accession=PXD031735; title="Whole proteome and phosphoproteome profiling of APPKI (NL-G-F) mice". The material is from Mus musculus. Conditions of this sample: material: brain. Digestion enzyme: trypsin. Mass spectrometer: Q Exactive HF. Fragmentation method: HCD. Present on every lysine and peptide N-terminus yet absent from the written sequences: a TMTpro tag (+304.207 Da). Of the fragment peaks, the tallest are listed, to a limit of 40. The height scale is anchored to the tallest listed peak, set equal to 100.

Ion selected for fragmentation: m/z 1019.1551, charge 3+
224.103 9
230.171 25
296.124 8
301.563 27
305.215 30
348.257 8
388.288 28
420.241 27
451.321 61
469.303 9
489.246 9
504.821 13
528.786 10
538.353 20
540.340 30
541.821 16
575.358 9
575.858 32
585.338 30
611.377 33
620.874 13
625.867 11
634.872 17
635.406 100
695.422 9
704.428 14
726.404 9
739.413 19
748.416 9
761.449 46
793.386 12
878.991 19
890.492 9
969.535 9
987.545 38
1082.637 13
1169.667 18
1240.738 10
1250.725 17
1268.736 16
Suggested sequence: DKTESVTS[Phospho]GPLS[Phospho]PEGS[Phospho]PSK, 0.70 or DKTESVT[Phospho]SGPLS[Phospho]PEGS[Phospho]PSK, 0.25
Ions assigned for the leading candidate:
451.321  y1
538.353  y2
635.406  y3
420.241  b1
1082.637  b4
541.821  b4++
1169.667  b5
585.338  b5++
1268.736  b6
634.872  b6++
704.428  y4-H3PO4
761.449  y5-H3PO4
890.492  y6-H3PO4
987.545  y7-H3PO4
1250.725  b6-H2O
625.867  b6-H2O++
748.416  b9-H3PO4++
1240.738  a6
305.215  whole tag